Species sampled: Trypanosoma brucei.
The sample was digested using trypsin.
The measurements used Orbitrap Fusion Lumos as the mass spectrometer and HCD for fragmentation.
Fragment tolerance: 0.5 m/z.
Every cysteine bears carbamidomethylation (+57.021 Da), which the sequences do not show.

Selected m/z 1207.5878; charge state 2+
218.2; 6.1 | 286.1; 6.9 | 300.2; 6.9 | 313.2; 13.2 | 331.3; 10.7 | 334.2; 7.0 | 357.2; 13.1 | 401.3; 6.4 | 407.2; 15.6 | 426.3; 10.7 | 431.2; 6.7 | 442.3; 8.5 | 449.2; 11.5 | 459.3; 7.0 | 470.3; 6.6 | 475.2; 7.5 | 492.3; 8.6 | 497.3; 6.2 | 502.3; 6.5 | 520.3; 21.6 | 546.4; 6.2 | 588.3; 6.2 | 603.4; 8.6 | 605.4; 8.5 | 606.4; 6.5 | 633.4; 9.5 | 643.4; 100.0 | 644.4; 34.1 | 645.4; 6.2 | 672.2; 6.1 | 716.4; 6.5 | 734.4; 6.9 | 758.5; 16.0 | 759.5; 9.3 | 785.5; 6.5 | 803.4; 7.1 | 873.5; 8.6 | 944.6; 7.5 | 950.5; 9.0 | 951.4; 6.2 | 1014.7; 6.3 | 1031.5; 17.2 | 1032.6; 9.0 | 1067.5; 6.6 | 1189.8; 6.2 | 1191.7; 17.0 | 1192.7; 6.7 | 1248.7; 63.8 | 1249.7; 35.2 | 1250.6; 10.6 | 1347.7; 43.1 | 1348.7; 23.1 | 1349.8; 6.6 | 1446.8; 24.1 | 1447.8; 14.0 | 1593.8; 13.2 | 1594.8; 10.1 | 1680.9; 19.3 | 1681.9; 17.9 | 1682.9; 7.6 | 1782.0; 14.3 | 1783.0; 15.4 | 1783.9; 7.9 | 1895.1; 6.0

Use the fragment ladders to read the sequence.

Converting the precursor at m/z 1207.5878 (2+) to neutral mass gives 2413.161 Da.

Take water plus a proton (19.018) as the start and read the y series from the C-terminus:
y2 218.2: +199.2 = a gap consistent with A + K/Q
y3 331.3: +113.1 = L/I
y4 459.3: +128.0 = K/Q
y5 546.4: +87.1 = S
y6 643.4: +97.0 = P
y7 758.5: +115.1 = D
y8 873.5: +115.0 = D
y9 944.6: +71.1 = A
y10 1031.5: +86.9 = S
y11 1191.7: +160.2 = C(+57.02)
y12 1248.7: +57.0 = G
y13 1347.7: +99.0 = V
y14 1446.8: +99.1 = V
y15 1593.8: +147.0 = F
y16 1680.9: +87.1 = S
y17 1782.0: +101.1 = T
y18 1895.1: +113.1 = L/I
From the last y ion up to MH+: 519.1 = an open gap

b ladder (N-terminus first), start = proton (1.007):
b 334.2: +333.2 = a gap consistent with F + W, or M(+15.99) + W
b 449.2: +115.0 = D
b 520.3: +71.1 = A
b 633.4: +113.1 = L/I
b 734.4: +101.0 = T
b 1067.5: +333.1 = a gap consistent with F + W, or M(+15.99) + W

These singly charged ions give only part of the sequence: {333.2}DALTSFVVGCSADDPS(K/Q)L{199.2}. L stands for leucine or isoleucine, which have the same mass.

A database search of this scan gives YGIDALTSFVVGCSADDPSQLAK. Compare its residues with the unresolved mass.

Gap 333.2 -> YGI (333.169)
Gap 199.2 -> AK (199.132)
The peptide's calculated mass is 2413.147 Da.

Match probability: 99%
Ions assigned: 218.2 is y2; 331.3 is y3; 334.2 is b3; 431.2 is b4-H2O; 442.3 is y4-NH3; 449.2 is b4; 459.3 is y4; 492.3 is a5; 502.3 is b5-H2O; 520.3 is b5; 546.4 is y5; 605.4 is a6; 633.4 is b6; 643.4 is y6; 644.4 is y6 isotope; 716.4 is b7-H2O; 734.4 is b7; 758.5 is y7; 759.5 is y7 isotope; 803.4 is b8-H2O; 873.5 is y8; 944.6 is y9; 950.5 is b9-H2O; 951.4 is b9-H2O isotope; 1014.7 is y10-NH3; 1031.5 is y10; 1032.6 is y10 isotope; 1067.5 is b10; 1191.7 is y11; 1192.7 is y11 isotope; 1248.7 is y12; 1249.7 is y12 isotope; 1347.7 is y13; 1348.7 is y13 isotope; 1446.8 is y14; 1447.8 is y14 isotope; 1593.8 is y15; 1594.8 is y15 isotope; 1680.9 is y16; 1681.9 is y16 isotope; 1782.0 is y17; 1783.0 is y17 isotope; 1895.1 is y18